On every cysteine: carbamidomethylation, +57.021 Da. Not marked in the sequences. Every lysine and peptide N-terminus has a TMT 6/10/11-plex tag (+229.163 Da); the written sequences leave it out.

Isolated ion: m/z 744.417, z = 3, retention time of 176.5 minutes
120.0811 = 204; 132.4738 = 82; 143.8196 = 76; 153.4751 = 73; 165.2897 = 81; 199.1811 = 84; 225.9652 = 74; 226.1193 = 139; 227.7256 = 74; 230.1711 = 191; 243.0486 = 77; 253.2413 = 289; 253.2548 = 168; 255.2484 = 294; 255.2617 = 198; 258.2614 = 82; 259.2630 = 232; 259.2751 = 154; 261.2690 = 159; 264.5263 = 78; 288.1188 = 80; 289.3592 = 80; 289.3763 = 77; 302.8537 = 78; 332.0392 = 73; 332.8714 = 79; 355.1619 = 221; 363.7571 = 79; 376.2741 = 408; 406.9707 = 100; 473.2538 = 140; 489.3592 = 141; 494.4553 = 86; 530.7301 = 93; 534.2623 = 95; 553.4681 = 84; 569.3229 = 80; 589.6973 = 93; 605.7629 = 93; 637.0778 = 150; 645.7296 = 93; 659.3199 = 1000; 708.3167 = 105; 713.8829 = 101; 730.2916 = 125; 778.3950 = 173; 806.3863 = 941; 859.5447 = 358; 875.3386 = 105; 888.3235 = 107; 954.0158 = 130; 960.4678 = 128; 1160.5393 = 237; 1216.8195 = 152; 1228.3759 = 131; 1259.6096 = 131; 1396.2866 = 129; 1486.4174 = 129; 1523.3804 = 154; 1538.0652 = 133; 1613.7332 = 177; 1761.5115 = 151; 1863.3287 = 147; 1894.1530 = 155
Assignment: QDADFPGAEVILEQIK
Conf.: 99%
Also possible: none close
Modified residues: only the fixed ones
Calculated mass: 2230.2251 Da
Backbone bonds with an ion: 9 of 15
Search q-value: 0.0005
Source protein: Aminomethyltransferase (MGAL_10B086367, A0A8B6FVJ7)
Peak assignments: y1 = 376.2741 | y2 = 489.3592 | y5 = 859.5447 | b2 = 473.2538 | b4 = 659.3199 | b5 = 806.3863 | b7 = 960.4678 | b9 = 1160.5393 | b10 = 1259.6096 | a5 = 778.3950 | internal PGA = 226.1193 | internal PGAE = 355.1619 | imm(F) = 120.0811 | whole tag = 230.1711

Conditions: This sample is of Mytilus galloprovincialis origin. The sample: material: oocytes; multiplexed conditions: seawater control, DMSO 1.5 M, ethylene glycol 1.5 M, each cryoprotectant with flash freezing or monitored slow freezing; fraction: 4. The proteins underwent trypsin digestion. The experiment used LTQ Orbitrap Elite as its mass spectrometer.